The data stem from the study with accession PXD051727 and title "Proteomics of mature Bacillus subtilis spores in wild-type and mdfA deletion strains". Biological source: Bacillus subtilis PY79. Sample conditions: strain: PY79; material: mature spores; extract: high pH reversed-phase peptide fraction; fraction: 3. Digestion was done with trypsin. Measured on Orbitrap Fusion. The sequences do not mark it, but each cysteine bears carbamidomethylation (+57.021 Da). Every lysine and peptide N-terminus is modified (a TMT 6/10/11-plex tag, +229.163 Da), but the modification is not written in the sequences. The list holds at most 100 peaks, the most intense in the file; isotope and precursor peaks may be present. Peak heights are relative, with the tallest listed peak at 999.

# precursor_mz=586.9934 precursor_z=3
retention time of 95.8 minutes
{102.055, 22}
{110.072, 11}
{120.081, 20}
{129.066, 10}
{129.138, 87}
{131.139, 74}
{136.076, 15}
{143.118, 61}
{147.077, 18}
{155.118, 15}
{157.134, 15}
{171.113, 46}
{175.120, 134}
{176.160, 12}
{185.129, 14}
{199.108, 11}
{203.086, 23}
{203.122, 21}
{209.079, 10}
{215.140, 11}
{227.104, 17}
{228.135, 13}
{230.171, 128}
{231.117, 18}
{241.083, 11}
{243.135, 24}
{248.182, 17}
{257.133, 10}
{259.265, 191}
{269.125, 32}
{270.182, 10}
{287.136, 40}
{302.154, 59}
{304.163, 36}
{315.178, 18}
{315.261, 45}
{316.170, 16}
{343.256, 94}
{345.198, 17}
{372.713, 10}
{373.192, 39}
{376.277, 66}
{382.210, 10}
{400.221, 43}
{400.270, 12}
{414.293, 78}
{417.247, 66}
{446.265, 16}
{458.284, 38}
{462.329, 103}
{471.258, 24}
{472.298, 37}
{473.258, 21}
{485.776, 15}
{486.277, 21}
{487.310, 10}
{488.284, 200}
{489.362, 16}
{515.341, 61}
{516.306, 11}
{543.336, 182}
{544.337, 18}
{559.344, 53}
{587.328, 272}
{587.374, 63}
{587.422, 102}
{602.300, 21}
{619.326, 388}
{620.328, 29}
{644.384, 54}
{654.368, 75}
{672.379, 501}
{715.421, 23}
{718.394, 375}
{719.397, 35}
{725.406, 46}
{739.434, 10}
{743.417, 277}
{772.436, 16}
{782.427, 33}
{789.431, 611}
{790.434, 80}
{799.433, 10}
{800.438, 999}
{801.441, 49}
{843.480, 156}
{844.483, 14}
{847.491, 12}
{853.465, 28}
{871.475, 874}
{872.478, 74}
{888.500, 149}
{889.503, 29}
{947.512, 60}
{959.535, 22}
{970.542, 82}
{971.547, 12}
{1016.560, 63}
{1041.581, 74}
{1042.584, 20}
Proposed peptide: IAEEAGAVAVMALER
Certainty: firm, 99%
Modifications: only the fixed ones
Molecular formula: C73[13C]4H132N19[15N]O24S
Calculated mass: 1757.9549 Da
Precursor mass error: +2.0 ppm
Share of listed intensity explained: 83%
Bond coverage: 14 of 14
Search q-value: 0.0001
Protein match: Pyridoxal 5'-phosphate synthase subunit PdxS (pdxS, P37527)
Observed mass: 1757.958 Da
Annotation:
102.055,immonium E
129.066,int. AG
129.138,reporter ion
131.139,reporter ion
143.118,int. AV-CO
157.134,int. AL-CO
171.113,int. AV
175.120,y1
185.129,int. AL
203.086,int. MA
203.122,int. VM-CO
215.140,int. LE-CO
228.135,int. GAV
230.171,whole tag
231.117,int. VM
243.135,int. LE
270.182,int. VAV
287.136,y2-NH3
302.154,int. AVM
304.163,y2
315.261,a1
316.170,int. MAL
343.256,b1
373.192,int. AVMA
400.221,y3-NH3
414.293,b2
417.247,y3
471.258,y4-NH3
488.284,y4
515.341,a3
543.336,b3
544.337,b3 13C
602.300,y5-NH3
619.326,y5
620.328,y5 13C
644.384,a4
654.368,b4-H2O
672.379,b4
715.421,a5
718.394,y6
719.397,y6 13C
725.406,b5-H2O
743.417,b5
782.427,b6-H2O
789.431,y7
790.434,y7 13C
800.438,b6
801.441,b6 13C
843.480,a7
844.483,a7 13C
853.465,b7-H2O
871.475,b7
872.478,b7 13C
888.500,y8
889.503,y8 13C
959.535,y9
970.542,b8
971.547,b8 13C
1016.560,y10
1041.581,b9
1042.584,b9 13C